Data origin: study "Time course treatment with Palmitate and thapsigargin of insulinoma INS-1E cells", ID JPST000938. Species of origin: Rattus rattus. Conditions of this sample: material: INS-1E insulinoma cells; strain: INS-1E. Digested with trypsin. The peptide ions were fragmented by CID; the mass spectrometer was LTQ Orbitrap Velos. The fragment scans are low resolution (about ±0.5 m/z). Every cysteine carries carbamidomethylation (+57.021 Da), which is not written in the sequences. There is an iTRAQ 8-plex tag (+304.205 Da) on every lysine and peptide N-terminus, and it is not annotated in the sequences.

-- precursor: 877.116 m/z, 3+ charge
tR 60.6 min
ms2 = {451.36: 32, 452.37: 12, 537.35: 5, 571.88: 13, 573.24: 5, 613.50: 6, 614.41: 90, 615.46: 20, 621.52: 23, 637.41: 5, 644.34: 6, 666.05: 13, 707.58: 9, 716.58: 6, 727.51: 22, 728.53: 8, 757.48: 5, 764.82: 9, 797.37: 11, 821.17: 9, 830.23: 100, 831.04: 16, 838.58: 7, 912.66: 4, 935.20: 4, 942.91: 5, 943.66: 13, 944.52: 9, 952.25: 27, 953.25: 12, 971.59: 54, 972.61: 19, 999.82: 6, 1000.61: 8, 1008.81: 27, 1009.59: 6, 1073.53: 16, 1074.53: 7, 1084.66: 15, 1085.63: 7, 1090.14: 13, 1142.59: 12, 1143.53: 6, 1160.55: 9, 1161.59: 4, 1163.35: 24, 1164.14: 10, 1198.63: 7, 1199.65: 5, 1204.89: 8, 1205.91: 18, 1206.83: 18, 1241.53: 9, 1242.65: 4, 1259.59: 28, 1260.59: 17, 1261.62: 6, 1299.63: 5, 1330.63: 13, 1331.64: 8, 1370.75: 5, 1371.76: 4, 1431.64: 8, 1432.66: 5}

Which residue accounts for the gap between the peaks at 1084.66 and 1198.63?
The distance between the peaks is 113.97, which fits the residue mass of asparagine (N), 114.04.

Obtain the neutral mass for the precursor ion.
It comes to 2628.326 Da, via (m/z − 1.00728) × 3.

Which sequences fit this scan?
FNACFESVATNIDEIYK (0.99)

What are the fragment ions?
b12^2+ = 830.23 | y2 = 614.41 | y5 = 971.59 | y1 = 451.36 | b8 = 1259.59 | b14^2+ = 952.25 | b15^2+ = 1008.81 | b8-H2O^2+ = 621.52 | y3 = 727.51 | y2 isotope = 615.46 | y5 isotope = 972.61 | b8 isotope = 1260.59 | b6 = 1073.53 | y6 = 1084.66 | b9^2+ = 666.05 | b9 = 1330.63 | b7-H2O = 1142.59 | b4 = 797.37 | b7 = 1160.55 | b12-H2O^2+ = 821.17 | b10-H2O^2+ = 707.58 | b9 isotope = 1331.64 | b10 = 1431.64 | y3 isotope = 728.53 | y7 = 1198.63 | y4-H2O = 838.58 | b6 isotope = 1074.53 | y6 isotope = 1085.63 | b10^2+ = 716.58 | b3 = 637.41 | b10 isotope = 1432.66 | y7 isotope = 1199.65 | y9 = 1370.75 | y8 = 1299.63 | b7 isotope = 1161.59 | y9 isotope = 1371.76

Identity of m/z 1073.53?
The peak at m/z 1073.53 is the ion b6, which here means the first 6 residues (FNACFE), charge 1+.

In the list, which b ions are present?
b3, b4, b6, b7, b8, b9, b10, b12, b14 and b15.

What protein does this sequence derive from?
Structural maintenance of chromosomes protein 1A (Smc1a, Q9Z1M9, Rattus norvegicus), residues 1070 to 1086.

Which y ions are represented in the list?
y1, y2, y3, y5, y6, y7, y8 and y9.